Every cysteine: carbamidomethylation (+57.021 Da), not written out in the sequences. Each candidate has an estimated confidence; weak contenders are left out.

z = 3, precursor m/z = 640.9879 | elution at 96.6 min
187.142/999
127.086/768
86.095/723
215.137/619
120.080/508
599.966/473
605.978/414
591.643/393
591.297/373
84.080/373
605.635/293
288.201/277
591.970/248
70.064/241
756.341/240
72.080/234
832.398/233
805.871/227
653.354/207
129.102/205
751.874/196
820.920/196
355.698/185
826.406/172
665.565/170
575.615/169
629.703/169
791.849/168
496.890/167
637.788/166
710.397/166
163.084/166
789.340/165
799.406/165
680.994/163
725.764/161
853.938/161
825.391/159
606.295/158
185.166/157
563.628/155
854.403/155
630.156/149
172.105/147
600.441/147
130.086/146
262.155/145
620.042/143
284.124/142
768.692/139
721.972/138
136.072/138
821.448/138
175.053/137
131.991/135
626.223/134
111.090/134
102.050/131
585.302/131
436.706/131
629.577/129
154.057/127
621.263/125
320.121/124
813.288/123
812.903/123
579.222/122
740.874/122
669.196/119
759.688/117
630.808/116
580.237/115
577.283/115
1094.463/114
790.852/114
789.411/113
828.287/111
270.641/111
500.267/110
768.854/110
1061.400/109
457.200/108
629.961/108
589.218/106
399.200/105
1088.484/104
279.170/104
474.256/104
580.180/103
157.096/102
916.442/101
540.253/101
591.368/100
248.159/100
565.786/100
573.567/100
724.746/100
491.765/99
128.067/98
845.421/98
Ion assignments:
70.06	Imm-P
84.08	Imm-K-NH3
86.10	Imm-L/I
120.08	Imm-F
129.10	y1-H2O
130.09	y1-NH3
136.07	Imm-Y
187.14	a2
215.14	b2
248.16	y2
320.12	internal-FDG
540.25	b9-NH3++
577.28	b10++
653.35	y5
825.39	y7
Best hit: TLFGPFK[Carbamyl]FDGDYEITK
Est. probability: 0.25
Alternative assignments: [Carbamyl]-TLFGPFKFDGDYEITK (confidence 0.10)
These differ only in where the modification sits.
Measured neutral mass: 1919.942 Da

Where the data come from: This one is from Haloferax mediterranei ATCC 33500. The study characterises the membrane proteome of the haloarchaeon Haloferax mediterranei grown anaerobically with nitrate (denitrifying conditions). Membranes were solubilised with Triton X-100 into micelles, which were enriched for denitrification enzymes by two anion-exchange chromatography steps, and the crude extract and eluates were analysed by LC-MS/MS. Sample details: strain: R-4 (ATCC 33500); material: membrane fraction (detergent micelles); genotype: wild type; treatment: anaerobic with 50 mM nitrate (denitrifying); time: 6 days anaerobic incubation; medium: 20% salt water with 0.5% yeast extract; extract: Triton X-100 solubilised membrane proteins; method: reversed-phase peptide LC, positive ESI QTOF, Auto MS/MS. The peptides result from digestion with trypsin. Ions fragmented via CID.